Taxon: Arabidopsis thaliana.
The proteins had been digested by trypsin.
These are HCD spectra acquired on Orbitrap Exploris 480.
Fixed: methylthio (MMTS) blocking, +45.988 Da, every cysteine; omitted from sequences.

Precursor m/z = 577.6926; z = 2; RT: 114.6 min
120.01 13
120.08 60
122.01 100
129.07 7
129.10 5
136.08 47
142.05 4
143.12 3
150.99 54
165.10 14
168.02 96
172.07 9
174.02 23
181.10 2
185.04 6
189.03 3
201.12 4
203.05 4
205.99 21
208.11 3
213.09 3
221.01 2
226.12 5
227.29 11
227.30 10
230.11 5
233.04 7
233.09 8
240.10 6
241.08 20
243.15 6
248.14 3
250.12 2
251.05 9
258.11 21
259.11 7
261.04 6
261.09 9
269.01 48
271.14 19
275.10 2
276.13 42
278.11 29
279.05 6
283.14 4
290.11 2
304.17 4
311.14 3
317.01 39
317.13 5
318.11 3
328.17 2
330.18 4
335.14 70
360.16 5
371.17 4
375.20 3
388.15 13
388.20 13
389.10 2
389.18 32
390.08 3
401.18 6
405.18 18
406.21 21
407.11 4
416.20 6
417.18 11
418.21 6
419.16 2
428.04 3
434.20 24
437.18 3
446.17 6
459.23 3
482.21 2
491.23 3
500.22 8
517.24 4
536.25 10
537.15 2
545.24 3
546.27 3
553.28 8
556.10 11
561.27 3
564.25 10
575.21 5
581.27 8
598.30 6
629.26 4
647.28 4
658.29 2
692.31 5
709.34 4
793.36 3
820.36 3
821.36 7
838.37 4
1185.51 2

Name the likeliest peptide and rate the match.
YNGVFQECC (high, 99%)

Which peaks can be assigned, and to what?
120.08 = imm. F, 136.08 = imm. Y, 168.02 = y1, 250.12 = a2, 261.09 = b2-17, 271.14 = internal NGV, 278.11 = b2, 304.17 = internal GVF, 317.01 = y2, 317.13 = b3-18, 318.11 = b3-17, 335.14 = b3, 375.20 = internal VFQ, 389.10 = internal QEC-18, 405.18 = internal FQE, 406.21 = a4, 407.11 = internal QEC, 416.20 = b4-18, 417.18 = b4-17, 418.21 = internal NGVF, 428.04 = y3-18, 434.20 = b4, 553.28 = a5, 556.10 = y4-18, 564.25 = b5-17, 581.27 = b5, 692.31 = b6-17, 709.34 = b6, 820.36 = b7-18, 838.37 = b7

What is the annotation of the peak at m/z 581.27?
m/z 581.27 is assigned as b5, that is, the first 5 residues (YNGVF), charge 1+.

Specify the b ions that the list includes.
b2, b3, b4, b5, b6 and b7.